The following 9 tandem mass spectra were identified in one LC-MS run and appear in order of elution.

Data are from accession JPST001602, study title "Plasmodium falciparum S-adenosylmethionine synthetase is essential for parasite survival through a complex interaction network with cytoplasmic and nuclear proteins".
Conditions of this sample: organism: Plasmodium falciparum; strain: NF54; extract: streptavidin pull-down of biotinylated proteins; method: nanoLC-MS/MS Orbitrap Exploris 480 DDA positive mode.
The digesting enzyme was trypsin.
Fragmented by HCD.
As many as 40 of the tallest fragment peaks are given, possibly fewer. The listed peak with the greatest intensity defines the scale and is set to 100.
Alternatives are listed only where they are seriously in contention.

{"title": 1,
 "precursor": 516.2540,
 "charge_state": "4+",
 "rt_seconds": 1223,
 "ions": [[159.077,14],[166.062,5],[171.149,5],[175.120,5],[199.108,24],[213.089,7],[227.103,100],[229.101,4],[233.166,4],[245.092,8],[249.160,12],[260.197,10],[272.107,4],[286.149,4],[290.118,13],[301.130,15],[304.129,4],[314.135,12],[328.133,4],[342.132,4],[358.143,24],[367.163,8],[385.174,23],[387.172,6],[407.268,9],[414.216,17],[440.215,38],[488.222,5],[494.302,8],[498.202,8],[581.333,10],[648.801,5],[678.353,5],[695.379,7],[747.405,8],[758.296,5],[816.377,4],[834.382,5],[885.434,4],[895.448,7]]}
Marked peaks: 249.160: a(2), 260.197: y(2), 407.268: y(3), 414.216: b(3), 494.302: y(4), 581.333: y(5), 648.801: b(11) 2+, 678.353: y(6)-NH3, 695.379: y(6)
Suggested sequence: IYHPDKNPDESANSSFIK (confidence 0.90)

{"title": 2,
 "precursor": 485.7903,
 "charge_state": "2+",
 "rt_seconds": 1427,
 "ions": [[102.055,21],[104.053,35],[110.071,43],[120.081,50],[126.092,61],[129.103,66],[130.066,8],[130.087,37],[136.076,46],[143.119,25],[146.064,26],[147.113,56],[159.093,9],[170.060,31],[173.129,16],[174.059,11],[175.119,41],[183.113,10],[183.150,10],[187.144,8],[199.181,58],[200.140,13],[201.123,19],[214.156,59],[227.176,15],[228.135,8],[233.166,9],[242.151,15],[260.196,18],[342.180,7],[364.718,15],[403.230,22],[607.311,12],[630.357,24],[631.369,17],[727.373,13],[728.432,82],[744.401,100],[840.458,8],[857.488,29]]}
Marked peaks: 102.055: imm. E, 175.119: y(1), 199.181: a(2), 227.176: b(2), 342.180: int LNN, 403.230: y(3), 630.357: y(5), 727.373: y(6)-NH3, 744.401: y(6), 840.458: y(7)-NH3, 857.488: y(7)
Suggested sequence: ILNNIVER (confidence 0.99)

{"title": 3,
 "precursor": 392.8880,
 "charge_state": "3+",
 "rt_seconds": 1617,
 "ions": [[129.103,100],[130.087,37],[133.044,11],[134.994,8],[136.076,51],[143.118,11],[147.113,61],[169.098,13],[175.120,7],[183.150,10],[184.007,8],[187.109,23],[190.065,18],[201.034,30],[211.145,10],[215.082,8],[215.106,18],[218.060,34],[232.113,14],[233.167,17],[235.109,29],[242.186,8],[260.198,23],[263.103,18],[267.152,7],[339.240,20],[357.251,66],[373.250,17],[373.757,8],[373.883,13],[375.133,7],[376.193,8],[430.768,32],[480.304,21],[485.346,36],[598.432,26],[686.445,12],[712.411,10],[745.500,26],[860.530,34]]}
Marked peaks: 129.103: y(1)-H2O, 130.087: y(1)-NH3, 133.044: imm. C(cam), 147.113: y(1), 183.150: int PL-CO, 190.065: a(2), 211.145: int PL, 218.060: b(2), 235.109: int DF-CO, 242.186: y(2)-H2O, 260.198: y(2), 263.103: int DF, 339.240: y(3)-H2O, 357.251: y(3), 373.250: y(6) 2+, 373.883: y(9) 3+, 375.133: int C[Carbamidomethyl]VD, 430.768: y(7) 2+, 480.304: y(8) 2+, 485.346: y(4), 598.432: y(5), 745.500: y(6), 860.530: y(7)
Suggested sequence: GC[Carbamidomethyl]VDFIKPLK (confidence 0.99)

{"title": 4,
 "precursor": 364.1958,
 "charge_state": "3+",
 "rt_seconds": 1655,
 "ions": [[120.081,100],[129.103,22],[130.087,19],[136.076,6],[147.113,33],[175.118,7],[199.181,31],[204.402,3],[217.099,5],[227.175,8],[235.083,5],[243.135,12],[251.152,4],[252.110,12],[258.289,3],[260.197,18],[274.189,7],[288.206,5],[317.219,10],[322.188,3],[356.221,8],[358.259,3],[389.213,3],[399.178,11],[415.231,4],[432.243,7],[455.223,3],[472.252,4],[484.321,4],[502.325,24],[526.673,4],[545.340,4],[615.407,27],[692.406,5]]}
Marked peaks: 120.081: imm. F, 129.103: y(1)-H2O, 130.087: y(1)-NH3, 147.113: y(1), 252.110: int NH, 260.197: y(2), 317.219: y(3), 399.178: b(3), 415.231: y(7) 2+, 432.243: y(4), 472.252: y(8) 2+
Suggested sequence: FNHFLDGLK (confidence 0.99)

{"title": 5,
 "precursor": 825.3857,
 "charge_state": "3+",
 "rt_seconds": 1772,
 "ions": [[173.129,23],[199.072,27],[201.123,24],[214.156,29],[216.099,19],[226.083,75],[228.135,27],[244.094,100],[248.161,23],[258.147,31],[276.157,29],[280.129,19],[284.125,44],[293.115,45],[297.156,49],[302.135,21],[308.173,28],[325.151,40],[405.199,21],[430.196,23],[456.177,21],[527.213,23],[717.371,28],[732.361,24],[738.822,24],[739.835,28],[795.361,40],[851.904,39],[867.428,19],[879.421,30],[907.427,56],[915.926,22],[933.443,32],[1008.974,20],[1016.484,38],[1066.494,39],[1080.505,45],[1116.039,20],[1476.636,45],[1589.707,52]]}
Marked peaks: 216.099: a(2), 226.083: b(2)-H2O, 228.135: int VQ, 244.094: b(2), 258.147: y(2)-H2O, 276.157: y(2), 284.125: int VDS-H2O, 302.135: int VDS, 325.151: b(3)-H2O, 405.199: y(3), 430.196: int DSVQ, 527.213: b(5)-H2O, 732.361: y(6), 738.822: y(12) 2+, 795.361: y(13) 2+, 851.904: y(14) 2+, 867.428: b(8)-H2O, 879.421: y(7), 907.427: y(15)-NH3 2+, 915.926: y(15) 2+, 1008.974: y(17) 2+, 1016.484: y(8), 1066.494: y(18) 2+, 1116.039: y(19) 2+, 1476.636: y(12), 1589.707: y(13)
Suggested sequence: ENVDSVQIIDDTEHFNNVEEK (confidence 0.99)

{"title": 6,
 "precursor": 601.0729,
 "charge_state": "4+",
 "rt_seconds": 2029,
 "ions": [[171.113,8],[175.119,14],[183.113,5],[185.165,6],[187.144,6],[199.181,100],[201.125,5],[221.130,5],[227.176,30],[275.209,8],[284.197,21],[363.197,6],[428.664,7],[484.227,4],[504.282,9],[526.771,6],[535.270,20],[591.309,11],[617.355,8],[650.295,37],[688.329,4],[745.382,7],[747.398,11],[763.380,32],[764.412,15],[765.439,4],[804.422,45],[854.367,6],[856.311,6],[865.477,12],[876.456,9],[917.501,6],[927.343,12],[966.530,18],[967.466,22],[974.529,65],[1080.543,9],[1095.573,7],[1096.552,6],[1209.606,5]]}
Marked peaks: 199.181: a(2), 227.176: b(2), 275.209: y(2), 504.282: y(4), 617.355: y(5), 747.398: y(6)-NH3, 865.477: y(7), 966.530: y(8), 1095.573: y(9)
Suggested sequence: ILLGDTLHDTNIETTFLNDKK (confidence 0.90)
Probable co-eluting peptide: IIGLGGVLDTSR, 2+, precursor 600.85. Ions: 175.119: y(1), 284.197: b(3), 363.197: y(3), 591.309: y(5), 804.422: y(8), 974.529: y(10)

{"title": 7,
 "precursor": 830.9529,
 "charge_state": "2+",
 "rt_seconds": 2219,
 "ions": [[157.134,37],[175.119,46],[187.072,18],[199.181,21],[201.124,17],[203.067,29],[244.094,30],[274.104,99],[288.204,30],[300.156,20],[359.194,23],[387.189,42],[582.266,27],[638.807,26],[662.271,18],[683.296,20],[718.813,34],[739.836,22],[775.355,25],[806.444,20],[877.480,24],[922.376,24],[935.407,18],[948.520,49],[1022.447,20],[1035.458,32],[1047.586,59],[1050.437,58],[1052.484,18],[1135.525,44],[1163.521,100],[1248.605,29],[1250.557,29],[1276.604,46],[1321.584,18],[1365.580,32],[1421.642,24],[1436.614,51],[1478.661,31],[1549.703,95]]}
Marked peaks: 187.072: b(2), 300.156: b(3), 359.194: a(4), 387.189: b(4), 806.444: y(7), 877.480: y(8), 948.520: y(9), 1047.586: y(10)
Suggested sequence: EGISNIVAAGNEVFLK (confidence 0.90)

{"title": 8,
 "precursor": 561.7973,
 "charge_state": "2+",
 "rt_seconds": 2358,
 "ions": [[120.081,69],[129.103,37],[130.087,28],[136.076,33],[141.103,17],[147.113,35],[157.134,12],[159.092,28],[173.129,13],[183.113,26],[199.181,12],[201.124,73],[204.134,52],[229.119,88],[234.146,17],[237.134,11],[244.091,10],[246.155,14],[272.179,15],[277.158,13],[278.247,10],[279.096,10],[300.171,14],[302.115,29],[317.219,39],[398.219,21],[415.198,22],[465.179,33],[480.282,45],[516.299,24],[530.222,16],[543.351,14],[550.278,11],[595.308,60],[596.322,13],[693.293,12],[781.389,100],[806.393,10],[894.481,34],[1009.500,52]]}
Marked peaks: 129.103: y(1)-H2O, 130.087: y(1)-NH3, 136.076: imm. Y, 147.113: y(1), 159.092: imm. W, 201.124: a(2), 204.134: y(2), 229.119: b(2), 279.096: int DY, 300.171: int IW, 302.115: int WD, 317.219: y(3), 415.198: int DIW, 465.179: int WDY, 480.282: y(4), 530.222: int DIWD, 595.308: y(5), 781.389: y(6), 894.481: y(7), 1009.500: y(8)
Suggested sequence: IDIWDYLGK (confidence 0.99)

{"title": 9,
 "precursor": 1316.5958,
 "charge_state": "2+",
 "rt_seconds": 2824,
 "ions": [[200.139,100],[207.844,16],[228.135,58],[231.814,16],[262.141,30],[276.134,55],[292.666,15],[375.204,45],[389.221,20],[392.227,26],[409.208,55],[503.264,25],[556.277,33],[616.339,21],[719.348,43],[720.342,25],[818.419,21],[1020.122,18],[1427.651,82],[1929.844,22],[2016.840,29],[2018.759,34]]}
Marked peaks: 200.139: a(2), 228.135: b(2), 262.141: y(2), 276.134: int FQ, 375.204: b(3), 389.221: int IFQ, 409.208: y(3), 503.264: b(4), 556.277: y(4), 616.339: b(5), 719.348: y(5), 818.419: y(6), 1427.651: y(11), 2016.840: y(16)
Suggested sequence: NIFQLSEDEEPYDSFVYFFDK (confidence 0.99)